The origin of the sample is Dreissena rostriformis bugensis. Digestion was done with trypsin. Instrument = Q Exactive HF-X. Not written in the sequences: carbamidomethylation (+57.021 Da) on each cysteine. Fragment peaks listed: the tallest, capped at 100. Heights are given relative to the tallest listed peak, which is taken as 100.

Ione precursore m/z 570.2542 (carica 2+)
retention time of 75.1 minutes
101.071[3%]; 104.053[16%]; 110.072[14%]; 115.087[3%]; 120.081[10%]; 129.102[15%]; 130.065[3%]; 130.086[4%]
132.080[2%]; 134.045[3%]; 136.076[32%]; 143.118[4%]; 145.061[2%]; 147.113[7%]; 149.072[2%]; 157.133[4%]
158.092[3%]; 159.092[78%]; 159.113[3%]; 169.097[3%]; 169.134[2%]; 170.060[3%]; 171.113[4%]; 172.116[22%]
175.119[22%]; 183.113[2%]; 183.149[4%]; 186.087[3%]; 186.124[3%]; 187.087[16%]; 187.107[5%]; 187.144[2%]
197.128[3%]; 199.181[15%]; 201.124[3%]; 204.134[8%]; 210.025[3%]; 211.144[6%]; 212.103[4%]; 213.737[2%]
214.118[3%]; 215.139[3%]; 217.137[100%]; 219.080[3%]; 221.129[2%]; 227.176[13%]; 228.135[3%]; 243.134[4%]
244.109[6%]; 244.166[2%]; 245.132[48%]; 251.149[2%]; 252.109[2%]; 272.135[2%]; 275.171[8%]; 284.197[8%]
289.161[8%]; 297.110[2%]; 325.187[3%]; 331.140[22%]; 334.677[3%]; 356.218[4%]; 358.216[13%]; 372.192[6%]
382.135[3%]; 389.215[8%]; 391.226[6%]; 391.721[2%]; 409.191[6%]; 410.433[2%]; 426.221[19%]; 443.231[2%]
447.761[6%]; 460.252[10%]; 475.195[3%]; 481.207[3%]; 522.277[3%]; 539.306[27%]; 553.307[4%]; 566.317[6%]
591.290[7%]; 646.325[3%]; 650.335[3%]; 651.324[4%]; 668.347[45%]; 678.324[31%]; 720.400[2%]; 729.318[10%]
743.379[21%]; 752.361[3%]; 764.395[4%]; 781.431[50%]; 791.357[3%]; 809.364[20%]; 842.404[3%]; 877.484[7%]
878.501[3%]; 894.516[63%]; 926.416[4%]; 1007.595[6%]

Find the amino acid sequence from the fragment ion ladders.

Converting the precursor at m/z 570.2542 (2+) to neutral mass gives 1138.494 Da.

y fragments, read from the C-terminus, starting with one water and one proton (19.018):
y1 147.113: +128.095 = K
y2 204.134: +57.021 = G
y3 275.171: +71.037 = A
y4 389.215: +114.044 = N
y5 460.252: +71.037 = A
y6 591.290: +131.038 = M
y7 678.324: +87.034 = S
y8 809.364: +131.040 = M
From the last y ion to the whole peptide (MH+): 330.14 = an open gap

b series (read from the N-terminus; start 1.007, a proton):
b2 145.061: +144.054 = a mass that would fit G + S
b3 331.140: +186.079 = W

The steps fix {144.054}WMSMANAGK, where a mass stands for residues that they leave open.

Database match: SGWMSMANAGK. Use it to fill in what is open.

The gap of 144.054 is SG, calculated 144.053.
Its calculated mass is 1138.490 Da, and the precursor gives 1138.494.

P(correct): 99%
Fragment assignments: imm(W) = 159.092, y7 = 678.324, b3 = 331.140, y8 = 809.364, imm(M) = 104.053, y1-H2O = 129.102, y5 = 460.252, y3 = 275.171, y2 = 204.134, y4 = 389.215, y6 = 591.290, y1 = 147.113, y4-NH3 = 372.192, y2-NH3 = 187.107, y1-NH3 = 130.086, y2-H2O = 186.124, y8-H2O = 791.357, b2 = 145.061